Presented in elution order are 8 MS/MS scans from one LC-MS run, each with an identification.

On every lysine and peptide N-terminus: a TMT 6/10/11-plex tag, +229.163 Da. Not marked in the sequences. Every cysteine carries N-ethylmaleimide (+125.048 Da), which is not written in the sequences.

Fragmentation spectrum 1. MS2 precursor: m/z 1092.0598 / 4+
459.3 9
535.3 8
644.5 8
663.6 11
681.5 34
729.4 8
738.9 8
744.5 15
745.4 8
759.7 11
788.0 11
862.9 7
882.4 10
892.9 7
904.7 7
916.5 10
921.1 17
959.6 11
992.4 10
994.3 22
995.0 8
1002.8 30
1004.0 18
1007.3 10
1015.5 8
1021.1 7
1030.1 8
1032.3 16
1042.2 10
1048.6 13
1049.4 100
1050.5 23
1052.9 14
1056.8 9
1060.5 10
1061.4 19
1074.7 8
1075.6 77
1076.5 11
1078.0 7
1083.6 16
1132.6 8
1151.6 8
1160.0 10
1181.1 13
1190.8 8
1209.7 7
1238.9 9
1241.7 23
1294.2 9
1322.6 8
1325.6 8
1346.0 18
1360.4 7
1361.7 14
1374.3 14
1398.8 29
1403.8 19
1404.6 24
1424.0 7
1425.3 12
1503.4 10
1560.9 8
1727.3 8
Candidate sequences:
1. QKSDAEEDGVTGSQDEEDSKPKAEEDEILNR [90%]
Precursor error: +4.3 ppm
Matched intensity: 19%
Bonds covered: 9 of 30
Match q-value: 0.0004
Taxon: Mus musculus
Precursor neutral mass: 4364.210 Da
Order taken from the database: Q1-D4, A5-E6, E7-D8, G9-T11, S13-E16, D18-E24, E25-D26, E27-R31
Explained peaks: 681.5 (b(8)^2+); 1241.7 (b(26)^3+); 1346.0 (y(19)^2+); 1083.6 (y(25)^3+); 744.5 (y(15)^3+); 1361.7 (b(8)); 1374.3 (y(20)^2+); 759.7 (b(10)^2+ or y(6)); 1160.0 (b(24)^3+); 459.3 (b(4)^2+); 1132.6 (b(17)^2+); 644.5 (y(5))

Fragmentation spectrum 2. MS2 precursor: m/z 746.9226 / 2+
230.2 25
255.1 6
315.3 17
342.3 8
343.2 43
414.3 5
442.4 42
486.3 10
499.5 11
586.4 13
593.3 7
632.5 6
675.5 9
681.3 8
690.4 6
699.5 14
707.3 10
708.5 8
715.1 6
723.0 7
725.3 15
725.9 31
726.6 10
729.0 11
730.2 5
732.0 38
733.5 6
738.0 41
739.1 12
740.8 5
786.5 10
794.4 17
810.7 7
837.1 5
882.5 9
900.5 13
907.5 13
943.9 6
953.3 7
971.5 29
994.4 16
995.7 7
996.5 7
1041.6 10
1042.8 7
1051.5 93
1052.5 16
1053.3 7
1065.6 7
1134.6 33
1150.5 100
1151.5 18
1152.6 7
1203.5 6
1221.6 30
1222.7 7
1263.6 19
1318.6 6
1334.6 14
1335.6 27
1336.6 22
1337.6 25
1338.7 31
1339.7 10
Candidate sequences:
1. LVGSLSNAYSPR [99%]
Precursor error: +3.9 ppm
Matched intensity: 59%
Bonds covered: 11 of 11
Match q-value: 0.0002
Taxon: Mus musculus
Precursor neutral mass: 1491.831 Da
Order taken from the database: none
Explained peaks: 1150.5 (y(11)); 1051.5 (y(10)); 343.2 (b(1)); 442.4 (b(2)); 738.0 (prec-H2O^2+); 1134.6 (b(9)); 1221.6 (b(10)); 971.5 (b(8)); 1151.5 (y(11) M+1); 315.3 (a(1)); 794.4 (y(7)); 1052.5 (y(10) M+1); 994.4 (y(9)); 699.5 (b(5)); 586.4 (b(4)); 900.5 (b(7)); 907.5 (y(8)); 499.5 (b(3)); 786.5 (b(6)); 707.3 (y(6)); 882.5 (b(7)-H2O); 681.3 (b(5)-H2O); 1222.7 (b(10) M+1); 593.3 (y(5)); 255.1 (y(2)-NH3); 1203.5 (b(10)-H2O); 690.4 (y(6)-NH3); 1318.6 (b(11)); 414.3 (a(2))

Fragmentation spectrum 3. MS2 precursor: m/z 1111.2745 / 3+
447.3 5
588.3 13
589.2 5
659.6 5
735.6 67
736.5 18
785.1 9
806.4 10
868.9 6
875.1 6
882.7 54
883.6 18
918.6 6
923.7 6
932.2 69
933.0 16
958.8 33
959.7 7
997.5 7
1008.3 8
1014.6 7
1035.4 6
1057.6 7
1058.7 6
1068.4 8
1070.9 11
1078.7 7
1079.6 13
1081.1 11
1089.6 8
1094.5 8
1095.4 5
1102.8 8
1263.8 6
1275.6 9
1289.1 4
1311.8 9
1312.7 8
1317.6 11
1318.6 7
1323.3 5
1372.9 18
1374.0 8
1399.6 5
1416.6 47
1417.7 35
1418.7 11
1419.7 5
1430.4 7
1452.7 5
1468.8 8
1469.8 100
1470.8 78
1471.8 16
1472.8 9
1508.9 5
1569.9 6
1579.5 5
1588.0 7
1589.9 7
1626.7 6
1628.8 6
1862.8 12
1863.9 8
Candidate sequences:
1. ENDMSPSNNVVPIHVPPTTENKPK [99%]
Precursor error: +5.0 ppm
Matched intensity: 68%
Bonds covered: 10 of 23
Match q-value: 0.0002
Taxon: Mus musculus
Precursor neutral mass: 3330.802 Da
Order taken from the database: E1-D3, M4-S5, P6-N9, P12-I13, T19-K24
Explained peaks: 1469.8 (y(9)); 1470.8 (y(9) M+1); 932.2 (b(15)^2+); 735.6 (y(9)^2+); 882.7 (b(14)^2+); 1416.6 (b(11)); 1417.7 (b(11) M+1); 958.8 (y(13)^2+); 1372.9 (y(21)^2+ or y(8)); 588.3 (b(3)); 1079.6 (b(18)^2+); 1862.8 (b(15)); 1317.6 (b(10)); 1070.9 (b(18)-H2O^2+ or b(18)-NH3^2+); 806.4 (b(5)); 1275.6 (y(7)); 785.1 (y(10)^2+); 1863.9 (b(15) M+1); 1008.3 (y(14)^2+); 1318.6 (b(10) M+1); 1057.6 (y(15)^2+); 1626.7 (b(13)); 1263.8 (y(19)^2+); 1399.6 (b(11)-NH3); 589.2 (b(3) M+1)

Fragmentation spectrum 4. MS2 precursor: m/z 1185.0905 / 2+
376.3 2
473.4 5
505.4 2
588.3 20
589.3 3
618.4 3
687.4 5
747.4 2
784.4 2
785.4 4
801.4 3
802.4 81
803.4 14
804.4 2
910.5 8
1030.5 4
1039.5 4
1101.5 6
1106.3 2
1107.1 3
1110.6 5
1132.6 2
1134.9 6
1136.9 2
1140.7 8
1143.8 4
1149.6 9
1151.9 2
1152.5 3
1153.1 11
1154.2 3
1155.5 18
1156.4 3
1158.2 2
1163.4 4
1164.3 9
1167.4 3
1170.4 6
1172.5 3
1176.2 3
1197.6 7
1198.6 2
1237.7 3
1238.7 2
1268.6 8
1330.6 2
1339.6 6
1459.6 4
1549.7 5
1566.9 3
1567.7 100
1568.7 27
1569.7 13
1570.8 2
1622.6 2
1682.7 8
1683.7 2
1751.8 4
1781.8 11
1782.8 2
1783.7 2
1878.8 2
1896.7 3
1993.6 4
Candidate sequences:
1. NEDVDPMAASAEYELEK [99%]
Precursor error: +6.5 ppm
Matched intensity: 78%
Bonds covered: 14 of 16
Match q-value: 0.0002
Taxon: Mus musculus
Precursor neutral mass: 2368.166 Da
Order taken from the database: N1-E2, P6-M7
Explained peaks: 1567.7 (y(12)); 802.4 (b(5)); 1568.7 (y(12) M+1); 588.3 (b(3)); 1155.5 (b(9)-NH3); 803.4 (b(5) M+1); 1781.8 (y(14)); 1268.6 (y(9)); 1682.7 (y(13)); 910.5 (y(5)); 1197.6 (y(8)); 1101.5 (b(8)); 1339.6 (y(10)); 473.4 (b(2)); 1110.6 (y(7)); 687.4 (b(4)); 1549.7 (y(12)-H2O); 1459.6 (b(12)); 1039.5 (y(6)); 1751.8 (b(14)); 785.4 (b(5)-NH3); 1030.5 (b(7)); 1172.5 (b(9)); 618.4 (y(3)); 1176.2 (prec-H2O^2+); 1896.7 (y(15)); 1156.4 (b(9)-NH3 M+1); 589.3 (b(3) M+1); 376.3 (y(1)); 1198.6 (y(8) M+1); 1683.7 (y(13) M+1); 1878.8 (y(15)-H2O); 747.4 (y(4)); 1622.6 (b(13)); 1782.8 (y(14) M+1); 784.4 (b(5)-H2O); 505.4 (y(2)); 1330.6 (b(11))

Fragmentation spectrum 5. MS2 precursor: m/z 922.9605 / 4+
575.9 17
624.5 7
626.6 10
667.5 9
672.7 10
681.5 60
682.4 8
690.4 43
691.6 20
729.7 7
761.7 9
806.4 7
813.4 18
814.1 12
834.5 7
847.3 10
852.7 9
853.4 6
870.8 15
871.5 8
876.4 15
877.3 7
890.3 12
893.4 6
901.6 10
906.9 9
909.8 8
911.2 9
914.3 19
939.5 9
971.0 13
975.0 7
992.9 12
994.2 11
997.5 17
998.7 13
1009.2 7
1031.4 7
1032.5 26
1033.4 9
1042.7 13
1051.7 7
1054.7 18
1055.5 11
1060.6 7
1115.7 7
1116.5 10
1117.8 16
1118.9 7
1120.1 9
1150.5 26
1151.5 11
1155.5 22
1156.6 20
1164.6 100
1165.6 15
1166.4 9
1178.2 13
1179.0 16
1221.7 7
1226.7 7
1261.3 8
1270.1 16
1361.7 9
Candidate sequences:
1. ERYNFPNPNPFVEDDMDKNEIASVAYR [90%]
Precursor error: +2.6 ppm
Matched intensity: 45%
Bonds covered: 9 of 26
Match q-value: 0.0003
Taxon: Mus musculus
Precursor neutral mass: 3687.813 Da
Order taken from the database: E1-F5, P6-N7, E13-D14, D15-D17, K18-R27
Explained peaks: 1164.6 (y(18)^2+); 681.5 (b(9)^2+); 690.4 (y(10)^2+); 1032.5 (b(15)^2+ or b(22)^3+); 1150.5 (b(7)); 1155.5 (b(17)^2+ or y(18)-H2O^2+); 575.9 (b(7)^2+); 1270.1 (y(20)^2+); 1042.7 (y(16)^2+); 992.9 (y(15)^2+); 1151.5 (b(7) M+1); 847.3 (y(20)^3+); 1116.5 (y(17)^2+); 1361.7 (b(9)); 939.5 (b(5)); 975.0 (b(14)^2+); 1221.7 (y(19)^2+); 624.5 (b(8)^2+)

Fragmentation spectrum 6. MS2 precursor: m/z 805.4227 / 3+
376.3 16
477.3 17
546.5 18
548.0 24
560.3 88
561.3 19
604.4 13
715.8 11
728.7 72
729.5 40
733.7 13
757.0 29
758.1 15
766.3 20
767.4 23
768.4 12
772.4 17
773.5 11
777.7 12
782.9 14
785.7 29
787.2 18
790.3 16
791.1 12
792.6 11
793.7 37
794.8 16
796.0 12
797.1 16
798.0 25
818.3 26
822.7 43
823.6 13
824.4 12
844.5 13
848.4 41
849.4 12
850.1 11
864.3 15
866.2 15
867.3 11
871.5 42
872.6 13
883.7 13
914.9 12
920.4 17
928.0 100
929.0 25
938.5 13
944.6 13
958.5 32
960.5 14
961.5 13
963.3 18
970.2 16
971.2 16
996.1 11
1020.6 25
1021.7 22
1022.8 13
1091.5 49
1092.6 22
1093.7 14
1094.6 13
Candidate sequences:
1. NETLGGTCLNVGCIPSK [90%]
Precursor error: +3.1 ppm
Matched intensity: 28%
Bonds covered: 5 of 16
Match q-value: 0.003
Taxon: Mus musculus
Precursor neutral mass: 2413.246 Da
Order taken from the database: N1-T7, C8-V11, G12-C13, P15-S16
Explained peaks: 928.0 (b(14)^2+); 560.3 (y(3)); 728.7 (b(11)^2+); 871.5 (b(13)^2+); 958.5 (y(6)); 757.0 (y(10)^2+); 561.3 (y(3) M+1); 376.3 (y(1))

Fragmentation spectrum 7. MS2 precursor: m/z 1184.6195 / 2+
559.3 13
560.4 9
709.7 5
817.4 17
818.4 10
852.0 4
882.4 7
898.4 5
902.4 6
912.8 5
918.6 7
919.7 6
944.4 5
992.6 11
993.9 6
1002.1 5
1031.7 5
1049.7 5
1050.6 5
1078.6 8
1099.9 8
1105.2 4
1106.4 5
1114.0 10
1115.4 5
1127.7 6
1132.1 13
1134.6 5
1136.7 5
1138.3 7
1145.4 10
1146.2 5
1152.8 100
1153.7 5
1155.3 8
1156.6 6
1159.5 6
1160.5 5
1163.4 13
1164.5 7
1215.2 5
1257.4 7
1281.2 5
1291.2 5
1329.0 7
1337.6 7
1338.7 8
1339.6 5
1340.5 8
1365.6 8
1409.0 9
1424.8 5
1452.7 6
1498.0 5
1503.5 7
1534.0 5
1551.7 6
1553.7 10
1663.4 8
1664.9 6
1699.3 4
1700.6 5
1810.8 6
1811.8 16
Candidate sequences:
1. LTDFGFCAQITPEQSK [90%]
Precursor error: +2.5 ppm
Matched intensity: 13%
Bonds covered: 4 of 15
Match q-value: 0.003
Precursor neutral mass: 2367.224 Da
Order taken from the database: L1-D3, F4-Q9, P12-K16
Explained peaks: 817.4 (y(5)); 559.3 (b(3)); 818.4 (y(5) M+1); 918.6 (y(6)); 1337.6 (b(9)); 882.4 (a(6)); 1551.7 (b(11)); 1031.7 (y(7))

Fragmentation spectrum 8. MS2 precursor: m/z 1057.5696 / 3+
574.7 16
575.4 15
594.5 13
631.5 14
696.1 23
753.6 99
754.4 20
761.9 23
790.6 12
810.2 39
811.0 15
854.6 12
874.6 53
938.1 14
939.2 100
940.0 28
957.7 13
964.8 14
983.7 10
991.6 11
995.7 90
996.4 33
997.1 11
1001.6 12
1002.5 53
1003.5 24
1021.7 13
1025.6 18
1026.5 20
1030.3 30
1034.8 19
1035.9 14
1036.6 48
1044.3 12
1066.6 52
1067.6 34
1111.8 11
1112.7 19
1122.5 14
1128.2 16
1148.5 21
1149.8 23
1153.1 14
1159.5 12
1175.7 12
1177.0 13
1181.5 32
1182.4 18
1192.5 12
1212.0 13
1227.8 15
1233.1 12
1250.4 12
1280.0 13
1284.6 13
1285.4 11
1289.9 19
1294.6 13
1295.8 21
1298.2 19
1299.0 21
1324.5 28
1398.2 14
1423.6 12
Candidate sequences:
1. AFKDIDIEDLEELDPDFIM[Oxidation]AK [99%]
Precursor error: +4.9 ppm
Matched intensity: 42%
Bonds covered: 11 of 20
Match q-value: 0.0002
Taxon: Mus musculus
Precursor neutral mass: 3169.687 Da
Order taken from the database: F2-D6, E8-D9, P15-I18, M19-A20
Explained peaks: 939.2 (b(12)^2+); 753.6 (b(9)^2+); 995.7 (b(13)^2+); 874.6 (b(11)^2+); 1066.6 (y(7)); 810.2 (b(10)^2+); 1067.6 (y(7) M+1); 1181.5 (y(8)); 1148.5 (b(6)); 1182.4 (y(8) M+1); 1398.2 (b(20)^2+); 631.5 (b(7)^2+); 594.5 (y(3)); 1294.6 (y(9)); 957.7 (y(20)^3+); 1423.6 (y(10))

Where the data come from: The sample material stems from Mus musculus. The digest was prepared with trypsin. The instrument in this experiment was LTQ Orbitrap Velos; ions were fragmented by CID. Fragment m/z values are accurate only to about 0.5.